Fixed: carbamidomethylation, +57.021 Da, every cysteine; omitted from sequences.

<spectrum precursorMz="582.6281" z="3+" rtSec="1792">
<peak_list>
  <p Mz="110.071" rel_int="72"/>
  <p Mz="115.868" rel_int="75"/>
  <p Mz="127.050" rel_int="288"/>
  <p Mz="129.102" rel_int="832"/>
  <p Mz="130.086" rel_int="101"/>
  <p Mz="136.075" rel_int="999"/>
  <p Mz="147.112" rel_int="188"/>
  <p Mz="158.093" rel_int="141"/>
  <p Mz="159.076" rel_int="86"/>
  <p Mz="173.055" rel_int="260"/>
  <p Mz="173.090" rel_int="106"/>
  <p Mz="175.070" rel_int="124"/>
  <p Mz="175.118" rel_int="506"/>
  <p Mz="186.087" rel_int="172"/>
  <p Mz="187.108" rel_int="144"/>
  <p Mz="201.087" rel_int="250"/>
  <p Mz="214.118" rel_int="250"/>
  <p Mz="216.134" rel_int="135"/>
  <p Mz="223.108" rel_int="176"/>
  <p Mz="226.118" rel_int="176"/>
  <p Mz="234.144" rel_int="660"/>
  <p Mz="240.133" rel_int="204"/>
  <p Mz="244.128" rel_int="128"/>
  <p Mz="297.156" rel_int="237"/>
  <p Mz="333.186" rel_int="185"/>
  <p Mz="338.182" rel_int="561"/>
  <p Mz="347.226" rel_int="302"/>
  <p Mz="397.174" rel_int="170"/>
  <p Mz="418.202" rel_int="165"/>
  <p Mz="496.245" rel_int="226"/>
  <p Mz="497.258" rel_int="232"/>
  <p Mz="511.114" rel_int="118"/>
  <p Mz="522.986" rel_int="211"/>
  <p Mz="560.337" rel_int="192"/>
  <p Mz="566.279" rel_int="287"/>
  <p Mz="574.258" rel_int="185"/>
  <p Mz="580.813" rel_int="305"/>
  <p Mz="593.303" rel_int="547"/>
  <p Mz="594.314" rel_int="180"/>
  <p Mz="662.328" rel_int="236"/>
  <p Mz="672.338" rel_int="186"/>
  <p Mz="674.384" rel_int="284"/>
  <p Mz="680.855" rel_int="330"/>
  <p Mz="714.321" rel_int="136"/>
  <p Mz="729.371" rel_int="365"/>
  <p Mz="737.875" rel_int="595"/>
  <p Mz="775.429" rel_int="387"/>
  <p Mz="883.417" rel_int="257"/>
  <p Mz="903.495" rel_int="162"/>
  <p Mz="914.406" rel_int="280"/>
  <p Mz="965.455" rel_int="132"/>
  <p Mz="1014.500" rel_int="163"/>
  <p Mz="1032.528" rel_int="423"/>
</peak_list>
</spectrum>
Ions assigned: 147.112: y1+ +K, 234.144: y2+ +S, 347.226: y3+ +L, 560.337: y5+ +NV, 674.384: y6+ +N, 775.429: y7+ +T, 903.495: y8+ +Q, 1032.528: y9+ +E, 580.813: y10++ +K, 680.855: y12++ +AE, 737.875: y13++ +N, 173.055: b2+ +GD, 129.102: y1-H2O+, 130.086: y1-NH3+, 216.134: y2-H2O+, 672.338: y12-NH3++, 729.371: y13-NH3++, 244.128: a3+
Candidates, best first:
  GDVNAEKEQTNNVLSK (confident)
Elemental formula: C71H120N22O29 | Theoretical neutral mass: 1744.8592 Da | Precursor mass error: +1.9 ppm | Bonds covered: 12 of 15 | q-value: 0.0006 | Observed mass: 1744.862 Da

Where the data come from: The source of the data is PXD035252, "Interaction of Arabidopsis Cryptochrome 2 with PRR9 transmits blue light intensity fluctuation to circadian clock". Source organism: Arabidopsis thaliana. The sample was digested using trypsin. Peptides were fragmented with HCD and the spectra were recorded on Orbitrap Fusion Lumos.